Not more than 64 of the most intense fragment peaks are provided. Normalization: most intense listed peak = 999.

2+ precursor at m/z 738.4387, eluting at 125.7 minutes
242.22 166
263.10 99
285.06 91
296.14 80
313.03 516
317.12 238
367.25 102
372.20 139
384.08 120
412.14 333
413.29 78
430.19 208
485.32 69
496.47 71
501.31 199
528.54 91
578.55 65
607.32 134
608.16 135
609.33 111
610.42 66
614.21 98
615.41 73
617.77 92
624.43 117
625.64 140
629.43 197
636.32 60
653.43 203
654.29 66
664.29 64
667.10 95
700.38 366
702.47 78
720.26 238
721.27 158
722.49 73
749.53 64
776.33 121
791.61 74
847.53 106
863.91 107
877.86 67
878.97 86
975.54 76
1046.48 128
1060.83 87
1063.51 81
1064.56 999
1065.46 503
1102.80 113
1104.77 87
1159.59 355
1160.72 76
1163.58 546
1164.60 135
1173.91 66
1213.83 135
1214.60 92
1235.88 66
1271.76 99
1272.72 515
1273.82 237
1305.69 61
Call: AVAAVN(-nh3)GPIAQALIGK
Chance of being right: 0.70
Competing matches: another sequence or form, probability 0.30
Fragment annotation:
ion	m/z
y11	1064.56
y12	1163.58
b4	313.03
b14	1272.72
y11 isotope	1065.46
y7	700.38
b13	1159.59
b5	412.14
y3	317.12
b14 isotope	1273.82
y4	430.19
y14^2	653.43
y5	501.31
y6	629.43
b3	242.22
y12 isotope	1164.60
b12	1046.48
b9	776.33
b10	847.53
y13^2	617.77
a4	285.06
b4-NH3	296.14
b11	975.54
b13 isotope	1160.72
y14	1305.69

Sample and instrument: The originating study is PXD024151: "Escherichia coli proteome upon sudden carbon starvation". Biological source: Escherichia coli. Conditions of this sample: material: cells. Proteolysis: trypsin. MS/MS on LTQ Orbitrap Elite, fragmentation by CID. MS2 resolution: low (0.5 m/z tolerance).